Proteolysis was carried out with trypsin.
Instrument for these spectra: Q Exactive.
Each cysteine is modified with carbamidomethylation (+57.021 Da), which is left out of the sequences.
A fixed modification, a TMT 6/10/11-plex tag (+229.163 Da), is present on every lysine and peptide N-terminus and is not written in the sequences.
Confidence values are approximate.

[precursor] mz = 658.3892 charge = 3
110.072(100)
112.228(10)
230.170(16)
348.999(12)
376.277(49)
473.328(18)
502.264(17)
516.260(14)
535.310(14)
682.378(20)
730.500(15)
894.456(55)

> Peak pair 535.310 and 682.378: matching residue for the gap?
Difference 147.068, in line with phenylalanine (F) (residue mass 147.068).

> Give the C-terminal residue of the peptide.
Lysine (K).

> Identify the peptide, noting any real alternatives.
{"FASFPDHLVIQIK": "secure"}

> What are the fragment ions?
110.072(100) imm. H
112.228(10) none
230.170(16) tag ion
348.999(12) none
376.277(49) y1
473.328(18) none
502.264(17) none
516.260(14) b7++
535.310(14) b3
682.378(20) b4
730.500(15) y4
894.456(55) b6

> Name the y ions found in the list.
y1 and y4.